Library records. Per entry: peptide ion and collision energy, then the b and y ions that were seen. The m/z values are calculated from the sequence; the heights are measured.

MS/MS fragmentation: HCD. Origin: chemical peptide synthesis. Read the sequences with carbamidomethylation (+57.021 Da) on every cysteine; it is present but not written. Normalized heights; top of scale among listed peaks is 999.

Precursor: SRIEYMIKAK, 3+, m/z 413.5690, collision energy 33
147.113 = 732 = y1
218.150 = 300 = y2
244.140 = 196 = b2
346.245 = 349 = y3
357.224 = 165 = b3
459.329 = 262 = y4
486.267 = 999 = b4
590.369 = 185 = y5
649.330 = 524 = b5
780.371 = 184 = b6
893.455 = 58 = b7

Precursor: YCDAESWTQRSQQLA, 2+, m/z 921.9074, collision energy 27
203.139 = 85 = y2
324.101 = 492 = b2
331.198 = 182 = y3
439.128 = 518 = b3
459.256 = 42 = y4
510.165 = 300 = b4
546.288 = 43 = y5
639.208 = 348 = b5
649.267 = 22 = b10^2+
692.783 = 44 = b11^2+
702.389 = 295 = y6
726.240 = 129 = b6
756.812 = 222 = b12^2+
820.842 = 999 = b13^2+
830.448 = 323 = y7
840.376 = 28 = y14^2+
877.384 = 477 = b14^2+
912.319 = 94 = b7
931.496 = 714 = y8
1013.367 = 51 = b8
1117.575 = 378 = y9
1141.426 = 38 = b9
1204.607 = 699 = y10
1297.527 = 202 = b10
1333.650 = 251 = y11
1384.559 = 123 = b11
1404.687 = 129 = y12
1512.617 = 236 = b12
1519.714 = 246 = y13
1640.676 = 30 = b13

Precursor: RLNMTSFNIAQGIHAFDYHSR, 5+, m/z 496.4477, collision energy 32
175.119 = 194 = y1
200.109 = 145 = y3^2+
262.151 = 165 = y2
270.192 = 65 = b2
281.640 = 234 = y4^2+
308.665 = 30 = b5^2+
384.235 = 821 = b3
399.210 = 192 = y3
412.688 = 41 = y6^2+
444.214 = 42 = y11^3+
448.206 = 47 = y7^2+
467.893 = 99 = y12^3+
482.737 = 42 = b8^2+
505.588 = 31 = y13^3+
515.276 = 622 = b4
516.736 = 526 = y8^2+
562.273 = 357 = y4
573.278 = 101 = y9^2+
601.789 = 375 = y10^2+
616.324 = 185 = b5
665.818 = 154 = y11^2+
701.337 = 999 = y12^2+
703.356 = 530 = b6
757.879 = 146 = y13^2+
814.900 = 99 = y14^2+
824.369 = 266 = y6
850.424 = 132 = b7
895.406 = 374 = y7
964.467 = 128 = b8
1032.465 = 296 = y8
1202.570 = 59 = y10

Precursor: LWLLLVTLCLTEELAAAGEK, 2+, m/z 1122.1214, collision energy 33
147.113 = 105 = y1
300.171 = 907 = b2
333.177 = 153 = y3
404.214 = 218 = y4
413.255 = 999 = b3
475.251 = 275 = y5
526.339 = 414 = b4
546.288 = 255 = y6
639.423 = 199 = b5
659.372 = 145 = y7
738.491 = 79 = b6
788.415 = 174 = y8
839.539 = 40 = b7
917.457 = 135 = y9
1018.505 = 289 = y10
1131.589 = 197 = y11
1291.620 = 349 = y12
1404.704 = 192 = y13
1505.752 = 309 = y14
1604.820 = 149 = y15
1717.904 = 68 = y16

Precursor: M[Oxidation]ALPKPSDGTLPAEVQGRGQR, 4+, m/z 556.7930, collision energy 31
175.119 = 29 = y1
219.080 = 101 = b2
332.164 = 95 = b3
360.199 = 9 = y3
366.532 = 178 = y10^3+
400.728 = 38 = y7^2+
457.226 = 9 = b9^2+
465.249 = 40 = y8^2+
500.768 = 104 = y9^2+
507.750 = 9 = b10^2+
549.294 = 999 = y10^2+
556.620 = 82 = y16^3+
599.318 = 31 = y17^3+
605.836 = 66 = y11^2+
631.669 = 52 = y18^3+
641.332 = 8 = b19^3+
656.360 = 30 = y12^2+
669.364 = 43 = y19^3+
684.871 = 99 = y13^2+
693.043 = 13 = y20^3+
701.380 = 8 = y6
742.384 = 50 = y14^2+
785.900 = 52 = y15^2+
800.449 = 9 = y7
826.422 = 18 = b16^2+
834.427 = 313 = y16^2+
898.474 = 8 = y17^2+
913.445 = 16 = b9
1014.492 = 52 = b10
1127.577 = 11 = b11

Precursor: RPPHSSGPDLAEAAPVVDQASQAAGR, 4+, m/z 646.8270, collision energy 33
175.119 = 114 = y1
232.140 = 128 = y2
254.161 = 96 = b2
303.178 = 139 = y3
374.215 = 245 = y4
394.704 = 24 = y8^2+
415.539 = 35 = b12^3+
439.218 = 75 = b13^3+
452.218 = 21 = y9^2+
462.897 = 51 = b14^3+
466.223 = 219 = b9^2+
488.273 = 36 = b4
495.248 = 51 = b15^3+
501.752 = 22 = y10^2+
502.273 = 161 = y5
522.765 = 258 = b10^2+
528.271 = 23 = b16^3+
558.283 = 343 = b11^2+
575.305 = 30 = b5
589.305 = 666 = y6
599.812 = 88 = y12^2+
622.805 = 573 = b12^2+
635.331 = 24 = y13^2+
642.322 = 46 = b19^3+
658.323 = 822 = b13^2+
660.342 = 429 = y7
662.337 = 39 = b6
693.842 = 999 = b14^2+
719.358 = 38 = b7
742.368 = 170 = b15^2+
788.401 = 180 = y8
791.902 = 295 = b16^2+
841.436 = 79 = b17^2+
898.950 = 78 = b18^2+
903.428 = 322 = y9
931.438 = 62 = b9
1002.496 = 157 = y10
1101.565 = 40 = y11
1115.559 = 35 = b11
1198.617 = 62 = y12
1386.676 = 95 = b14

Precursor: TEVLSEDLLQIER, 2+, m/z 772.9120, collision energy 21
175.119 = 142 = y1
231.098 = 719 = b2
304.162 = 261 = y2
330.166 = 999 = b3
417.246 = 295 = y3
443.250 = 367 = b4
530.282 = 123 = b5
545.304 = 477 = y4
551.791 = 22 = y9^2+
608.333 = 65 = y10^2+
657.867 = 327 = y11^2+
658.388 = 484 = y5
659.325 = 37 = b6
722.388 = 11 = y12^2+
771.472 = 134 = y6
774.352 = 96 = b7
886.499 = 295 = y7
1000.520 = 112 = b9
1015.542 = 290 = y8
1102.574 = 845 = y9
1128.578 = 81 = b10
1215.658 = 469 = y10
1241.662 = 61 = b11
1314.726 = 190 = y11
1370.705 = 35 = b12

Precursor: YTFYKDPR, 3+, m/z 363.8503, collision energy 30
136.589 = 4 = y2^2+
175.119 = 173 = y1
258.150 = 23 = y4^2+
265.118 = 9 = b2
272.172 = 999 = y2
339.682 = 34 = y5^2+
387.199 = 52 = y3
412.187 = 6 = b3
413.216 = 30 = y6^2+
463.740 = 13 = y7^2+
515.294 = 87 = y4
678.357 = 164 = y5